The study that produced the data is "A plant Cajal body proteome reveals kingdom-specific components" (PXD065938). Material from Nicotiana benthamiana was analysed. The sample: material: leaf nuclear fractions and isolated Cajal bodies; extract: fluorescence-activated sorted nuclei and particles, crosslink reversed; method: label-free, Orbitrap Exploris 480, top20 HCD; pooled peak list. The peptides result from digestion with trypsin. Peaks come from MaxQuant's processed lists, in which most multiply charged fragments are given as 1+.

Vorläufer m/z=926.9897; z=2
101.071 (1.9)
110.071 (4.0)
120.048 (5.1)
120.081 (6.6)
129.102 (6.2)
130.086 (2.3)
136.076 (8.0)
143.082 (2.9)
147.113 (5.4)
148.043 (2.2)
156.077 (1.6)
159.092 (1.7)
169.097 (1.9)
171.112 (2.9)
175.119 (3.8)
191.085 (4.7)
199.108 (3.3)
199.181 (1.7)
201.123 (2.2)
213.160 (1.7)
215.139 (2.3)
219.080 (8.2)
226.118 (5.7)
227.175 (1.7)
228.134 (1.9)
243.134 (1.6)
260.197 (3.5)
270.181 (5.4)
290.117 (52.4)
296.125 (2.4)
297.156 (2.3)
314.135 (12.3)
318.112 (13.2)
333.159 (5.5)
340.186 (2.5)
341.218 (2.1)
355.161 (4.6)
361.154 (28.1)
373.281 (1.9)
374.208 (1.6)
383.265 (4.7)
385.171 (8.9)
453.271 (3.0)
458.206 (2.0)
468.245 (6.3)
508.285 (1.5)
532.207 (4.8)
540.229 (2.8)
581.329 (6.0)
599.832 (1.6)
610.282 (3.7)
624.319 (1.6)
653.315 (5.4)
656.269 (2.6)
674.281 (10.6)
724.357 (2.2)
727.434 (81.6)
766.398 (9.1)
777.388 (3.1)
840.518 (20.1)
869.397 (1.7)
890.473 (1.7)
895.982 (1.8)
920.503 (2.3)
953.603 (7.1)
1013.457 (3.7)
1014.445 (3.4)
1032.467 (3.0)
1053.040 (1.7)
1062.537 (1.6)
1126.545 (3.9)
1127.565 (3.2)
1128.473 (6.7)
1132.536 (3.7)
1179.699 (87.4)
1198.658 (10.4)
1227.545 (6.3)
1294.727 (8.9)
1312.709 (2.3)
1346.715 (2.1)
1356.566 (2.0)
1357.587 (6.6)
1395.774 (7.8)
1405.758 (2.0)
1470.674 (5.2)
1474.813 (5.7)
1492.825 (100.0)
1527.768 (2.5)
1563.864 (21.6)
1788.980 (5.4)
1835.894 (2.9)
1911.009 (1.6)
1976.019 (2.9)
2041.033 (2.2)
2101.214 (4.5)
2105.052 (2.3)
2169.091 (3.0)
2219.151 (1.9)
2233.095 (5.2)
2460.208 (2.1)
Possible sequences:
1. AAM[+15.9949]APTDPEIIPQELLK (99%)
Mods: oxidation on M3
Theoretical neutral mass: 1851.9652 Da
Precursor error: -0.2 ppm
Matched intensity: 75%
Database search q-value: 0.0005
Residues whose order the peaks leave open: P8-E9, P12-E14
Peak assignments: {"immonium Q": 101.071, "y1-H2O": 129.102, "y1-NH3": 130.086, "b2": 143.082, "y1": 147.113, "internal AP": 169.097, "internal PT-CO": 171.112, "internal AM[+15.9949]-CO": 191.085, "internal PT": 199.108, "internal II-CO": 199.181, "internal EI-CO": 215.139, "internal AM[+15.9949]": 219.080, "b3-CH4SO": 226.118, "internal II": 227.175, "internal EI": 243.134, "y2": 260.197, "b3": 290.117, "internal PTD-H2O": 296.125, "b4-CH4SO": 297.156, "internal PTD": 314.135, "a4": 333.159, "internal PEI": 340.186, "internal PQE": 355.161, "b4": 361.154, "y3": 373.281, "internal APTD": 385.171, "internal PEII": 453.271, "b5": 458.206, "internal IPQE": 468.245, "internal PTDPE": 540.229, "internal PQELL": 581.329, "b7-CH4SO": 610.282, "internal PTDPEI": 653.315, "b7-H2O": 656.269, "b7": 674.281, "y6": 727.434, "y7": 840.518, "y8": 953.603, "b10": 1013.457, "b11": 1126.545, "y10": 1179.699, "y11": 1294.727, "y12": 1395.774, "y13-H2O": 1474.813, "y13": 1492.825, "y14": 1563.864}